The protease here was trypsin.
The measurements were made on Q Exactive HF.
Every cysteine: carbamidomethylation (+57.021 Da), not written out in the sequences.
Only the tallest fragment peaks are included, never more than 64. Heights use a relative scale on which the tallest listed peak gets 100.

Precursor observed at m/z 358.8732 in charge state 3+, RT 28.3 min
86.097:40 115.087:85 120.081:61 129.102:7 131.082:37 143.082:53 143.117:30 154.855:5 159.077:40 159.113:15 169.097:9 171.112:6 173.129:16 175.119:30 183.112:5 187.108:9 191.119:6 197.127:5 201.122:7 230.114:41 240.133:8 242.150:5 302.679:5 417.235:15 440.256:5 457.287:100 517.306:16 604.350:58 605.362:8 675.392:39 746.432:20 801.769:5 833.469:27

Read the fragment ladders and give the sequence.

The precursor at m/z 358.8732, charge 3+, has a neutral mass of 1073.598 Da.

y ladder, read from the C-terminal end, beginning with water plus a proton (19.018):
y1 175.119: +156.101 = R
y? 457.287: +282.168 = an open gap
y? 604.350: +147.063 = F
y? 675.392: +71.042 = A
y? 746.432: +71.040 = A
y? 833.469: +87.037 = S
Step from the final y ion to the whole peptide (MH+): 241.14 = a gap, perhaps L/I + Q

For the b series, read from the N-terminus and start from a proton (1.007):
b2 143.082: +142.075 = maybe A + A
b3 242.150: +99.068 = V

Putting the steps together: <142.075>VSAAF<282.168>R. This is not a full sequence.

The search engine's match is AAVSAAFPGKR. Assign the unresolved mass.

Gap 142.075 -> AA (142.074)
Gap 282.168 -> PGK (282.169)
Peptide mass: 1073.598 Da (calculated).

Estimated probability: 0.99
Explained peaks:
a2 115.09
immonium F 120.08
int. SA-28 131.08
b2 143.08
int. AV-28 143.12
int. SA 159.08
int. VS-28 159.11
int. VS-18 169.10
int. AV 171.11
y1 175.12
int. VS 187.11
int. SAA 230.11
b3 242.15
y5^2 302.68
y8^2 417.24
y4-17 440.26
y4 457.29
y5 604.35
y6 675.39
y7 746.43
y8 833.47